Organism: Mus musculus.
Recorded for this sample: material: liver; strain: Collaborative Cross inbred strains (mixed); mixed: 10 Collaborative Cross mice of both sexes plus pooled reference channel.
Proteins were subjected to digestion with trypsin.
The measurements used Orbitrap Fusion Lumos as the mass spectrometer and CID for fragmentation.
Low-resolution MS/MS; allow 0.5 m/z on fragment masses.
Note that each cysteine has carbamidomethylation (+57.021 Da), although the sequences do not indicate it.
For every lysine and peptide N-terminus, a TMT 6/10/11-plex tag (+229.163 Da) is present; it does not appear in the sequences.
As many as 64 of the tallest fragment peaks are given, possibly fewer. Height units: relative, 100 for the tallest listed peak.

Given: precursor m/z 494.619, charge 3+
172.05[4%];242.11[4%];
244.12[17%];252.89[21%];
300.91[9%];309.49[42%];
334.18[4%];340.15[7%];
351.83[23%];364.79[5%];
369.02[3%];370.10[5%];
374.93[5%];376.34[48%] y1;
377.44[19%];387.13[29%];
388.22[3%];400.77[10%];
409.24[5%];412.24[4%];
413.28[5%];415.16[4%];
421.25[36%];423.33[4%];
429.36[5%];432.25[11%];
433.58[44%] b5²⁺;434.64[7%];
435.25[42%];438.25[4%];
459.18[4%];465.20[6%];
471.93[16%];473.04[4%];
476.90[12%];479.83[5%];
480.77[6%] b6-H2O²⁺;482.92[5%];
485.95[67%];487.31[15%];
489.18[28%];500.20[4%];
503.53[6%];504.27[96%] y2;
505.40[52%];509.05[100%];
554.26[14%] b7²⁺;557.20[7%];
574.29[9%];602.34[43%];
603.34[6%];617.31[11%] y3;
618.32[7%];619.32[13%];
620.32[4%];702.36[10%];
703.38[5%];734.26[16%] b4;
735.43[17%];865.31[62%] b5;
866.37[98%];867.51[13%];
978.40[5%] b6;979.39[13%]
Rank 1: LEDFMIQK 0.90
Mods: only the fixed ones
Molecular formula: C62[13C]8H114N12[15N]2O18S
Intensity explained: 25%
Backbone bonds with an ion: 4 of 7
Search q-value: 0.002
Order not shown by the fragments: L1-F4